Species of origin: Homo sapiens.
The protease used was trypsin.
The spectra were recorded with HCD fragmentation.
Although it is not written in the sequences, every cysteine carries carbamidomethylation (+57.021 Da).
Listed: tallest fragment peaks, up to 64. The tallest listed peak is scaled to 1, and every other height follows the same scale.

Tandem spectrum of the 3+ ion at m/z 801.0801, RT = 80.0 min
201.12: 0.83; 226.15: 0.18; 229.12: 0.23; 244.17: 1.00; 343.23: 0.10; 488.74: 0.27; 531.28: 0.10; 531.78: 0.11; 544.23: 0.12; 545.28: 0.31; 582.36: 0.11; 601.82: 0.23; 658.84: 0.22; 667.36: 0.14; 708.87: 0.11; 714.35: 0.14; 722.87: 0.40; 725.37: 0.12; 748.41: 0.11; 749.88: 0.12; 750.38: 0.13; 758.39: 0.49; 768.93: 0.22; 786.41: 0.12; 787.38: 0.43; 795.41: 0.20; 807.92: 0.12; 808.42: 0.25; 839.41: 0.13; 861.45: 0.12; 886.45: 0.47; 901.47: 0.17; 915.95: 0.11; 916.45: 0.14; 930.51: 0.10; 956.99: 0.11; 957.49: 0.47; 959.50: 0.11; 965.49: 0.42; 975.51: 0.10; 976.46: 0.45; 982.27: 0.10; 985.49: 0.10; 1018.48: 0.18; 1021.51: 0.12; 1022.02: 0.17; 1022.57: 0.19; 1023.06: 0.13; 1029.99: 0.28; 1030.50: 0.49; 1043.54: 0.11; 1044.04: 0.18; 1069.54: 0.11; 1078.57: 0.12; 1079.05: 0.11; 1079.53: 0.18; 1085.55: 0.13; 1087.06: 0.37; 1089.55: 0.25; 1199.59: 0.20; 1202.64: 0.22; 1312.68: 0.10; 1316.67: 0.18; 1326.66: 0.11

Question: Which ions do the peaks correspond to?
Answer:
244.17  y2+
343.23  y3+
787.38  y7+
886.45  y8+
957.49  y9+
1085.55  y10+
1199.59  y11+
1312.68  y12+
1043.54  y18++
1087.06  y19++
229.12  b2+
839.41  b7+
976.46  b8+
488.74  b8++
1089.55  b9+
545.28  b9++
1202.64  b10+
601.82  b10++
1316.67  b11+
658.84  b11++
722.87  b12++
758.39  b13++
807.92  b14++
1029.99  b18++
1079.53  b19++
226.15  y2-H2O+
749.88  b13-NH3++
201.12  a2+
795.41  precursor-NH3+++
750.38  b13-NH3++ isotope
1030.50  b18++ isotope
1044.04  y18++ isotope

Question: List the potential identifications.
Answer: DLSGFYRHLLNQAVGEEEVPK, secure, 99%

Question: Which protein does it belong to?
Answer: Nuclear speckle splicing regulatory protein 1 (NSRP1, Q9H0G5), residues 179 to 199.

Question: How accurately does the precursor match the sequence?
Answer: Calculation gives m/z 801.0764, hence an error of +4.6 ppm.

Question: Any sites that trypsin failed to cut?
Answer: 1, on the C-terminal side of R7.

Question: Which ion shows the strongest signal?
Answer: Peak m/z 244.17 -> y2+: the last 2 residues (PK), charge 1+.